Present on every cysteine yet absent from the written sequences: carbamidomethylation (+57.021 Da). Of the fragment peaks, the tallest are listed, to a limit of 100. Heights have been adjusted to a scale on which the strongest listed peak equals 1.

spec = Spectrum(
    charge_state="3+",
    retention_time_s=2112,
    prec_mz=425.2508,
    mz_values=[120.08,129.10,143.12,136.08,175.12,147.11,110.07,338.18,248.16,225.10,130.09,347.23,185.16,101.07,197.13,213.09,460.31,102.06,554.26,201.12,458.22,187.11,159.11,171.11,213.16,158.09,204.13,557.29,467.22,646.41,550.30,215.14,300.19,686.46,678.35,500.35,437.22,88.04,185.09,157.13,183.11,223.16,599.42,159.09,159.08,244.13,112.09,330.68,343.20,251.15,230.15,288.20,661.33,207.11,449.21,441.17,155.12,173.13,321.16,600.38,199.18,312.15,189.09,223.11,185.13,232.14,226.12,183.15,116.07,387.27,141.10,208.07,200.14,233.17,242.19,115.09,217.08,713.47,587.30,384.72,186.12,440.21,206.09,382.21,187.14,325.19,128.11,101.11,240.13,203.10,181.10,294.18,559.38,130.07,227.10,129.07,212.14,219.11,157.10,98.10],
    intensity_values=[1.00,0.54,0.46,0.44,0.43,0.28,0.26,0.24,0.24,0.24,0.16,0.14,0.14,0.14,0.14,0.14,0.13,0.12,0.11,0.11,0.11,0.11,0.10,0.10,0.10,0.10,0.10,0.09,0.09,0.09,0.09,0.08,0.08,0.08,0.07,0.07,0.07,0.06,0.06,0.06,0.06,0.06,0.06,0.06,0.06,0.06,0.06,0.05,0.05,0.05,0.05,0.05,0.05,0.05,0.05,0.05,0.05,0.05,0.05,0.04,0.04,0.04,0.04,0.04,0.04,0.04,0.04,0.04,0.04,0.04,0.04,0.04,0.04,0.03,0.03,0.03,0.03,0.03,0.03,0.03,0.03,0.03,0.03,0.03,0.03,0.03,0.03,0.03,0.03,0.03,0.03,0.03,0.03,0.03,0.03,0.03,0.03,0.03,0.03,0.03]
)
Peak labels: y1 +K 147.11, y2 +T 248.16, y3 +V 347.23, y4 +I 460.31, y5 +V 559.38, y6 +S 646.41, b2 +DK 244.13, b3 +V 343.20, b4 +D 458.22, b5 +V 557.29, y1-H2O 129.10, y1-NH3 130.09, y2-H2O 230.15, y2-NH3++ 116.07, b2-H2O 226.12, b2-NH3 227.10, b3-H2O 325.19, b4-H2O 440.21, a1 88.04, imm. K 101.11
Suggested sequence: DKVDVASVIVTK [high, 99%]
Mods: none; Precursor mass error: +1.3 ppm; Explained intensity: 23%; Protein match: Signal recognition particle subunit SRP54 (SRP54, P61011); Taxon: Homo sapiens; Precursor neutral mass: 1272.731 Da

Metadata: In terms of species, the sample is from Homo sapiens. The study examines how stable lentiviral overexpression of HDAC5 changes the proteome of four urothelial carcinoma cell lines (RT112, VM-Cub-1, SW1710, UM-UC-3), each compared with its vector-only control. A benign immortalized urothelial cell line (HBLAK) with vector only was included as a non-cancerous reference. Conditions of this sample: strain: UM-UC-3; material: cultured cells; genotype: HDAC5 overexpression (lentiviral); health: urothelial carcinoma; medium: DMEM GlutaMAX with 10% fetal calf serum. Proteolysis was carried out with trypsin. These are HCD spectra acquired on Q Exactive.